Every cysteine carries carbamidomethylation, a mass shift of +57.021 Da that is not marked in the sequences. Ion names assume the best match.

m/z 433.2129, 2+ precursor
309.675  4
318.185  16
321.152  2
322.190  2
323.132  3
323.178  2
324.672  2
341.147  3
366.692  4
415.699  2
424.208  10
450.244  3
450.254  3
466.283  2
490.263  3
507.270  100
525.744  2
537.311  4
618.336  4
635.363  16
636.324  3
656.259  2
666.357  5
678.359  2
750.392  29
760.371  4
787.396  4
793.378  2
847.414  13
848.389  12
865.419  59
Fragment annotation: 322.190 (y2 +FR), 450.244 (y3 +Q), 507.270 (y4 +G), 635.363 (y5 +K), 318.185 (y5^2), 750.392 (y6 +D), 618.336 (y5-17), 309.675 (y5-17^2), 366.692 (y6-18^2), 341.147 (b3-18), 424.208 (parent-18^2), 865.419 (parent)
Matches:
* DDKGQFR (confidence 0.99)
Monoisotopic mass: 864.4090 Da; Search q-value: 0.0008; Observed mass: 864.411 Da; Order not fixed by the main ion series: F6-R7

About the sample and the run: The proteins had been digested by trypsin. Analysis was carried out on timsTOF HT.